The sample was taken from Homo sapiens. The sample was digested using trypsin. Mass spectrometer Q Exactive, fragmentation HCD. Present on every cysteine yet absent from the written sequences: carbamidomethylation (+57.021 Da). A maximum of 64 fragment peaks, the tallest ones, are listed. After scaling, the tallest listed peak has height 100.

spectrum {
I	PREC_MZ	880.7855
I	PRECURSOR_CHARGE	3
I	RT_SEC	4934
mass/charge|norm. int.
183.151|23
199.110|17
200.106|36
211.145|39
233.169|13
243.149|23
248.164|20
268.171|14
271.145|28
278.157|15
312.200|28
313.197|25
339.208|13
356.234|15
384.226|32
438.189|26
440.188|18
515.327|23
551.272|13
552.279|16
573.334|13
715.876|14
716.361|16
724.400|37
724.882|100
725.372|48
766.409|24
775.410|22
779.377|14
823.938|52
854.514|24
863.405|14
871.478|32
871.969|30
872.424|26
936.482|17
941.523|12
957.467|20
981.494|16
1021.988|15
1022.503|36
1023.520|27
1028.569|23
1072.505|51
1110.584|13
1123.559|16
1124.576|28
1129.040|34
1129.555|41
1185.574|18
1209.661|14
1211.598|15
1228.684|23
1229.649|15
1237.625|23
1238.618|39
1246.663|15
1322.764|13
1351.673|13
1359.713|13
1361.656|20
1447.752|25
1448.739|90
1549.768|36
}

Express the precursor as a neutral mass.
2639.335 Da, found by subtracting 1.00728 from the m/z and multiplying the difference by 3.

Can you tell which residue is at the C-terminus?
Lysine (K).

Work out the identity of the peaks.
248.164,y2
515.327,y5
854.514,y8
941.523,y9
1028.569,y10
1228.684,y12
1359.713,y13
957.467,y18²⁺
1021.988,y19²⁺
1072.505,y20²⁺
1129.040,y21²⁺
1185.574,y22²⁺
200.106,b3
271.145,b4
384.226,b5
766.409,b9-H2O
1238.618,b25-H2O²⁺
243.149,a4
356.234,a5

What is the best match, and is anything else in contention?
AAGALLTEGEACHMSLSSPELGPLTK
Match probability: 99%

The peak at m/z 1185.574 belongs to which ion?
Peak at m/z 1185.574, assigned y22²⁺: the last 22 residues (LLTEGEACHMSLSSPELGPLTK), charge 2+.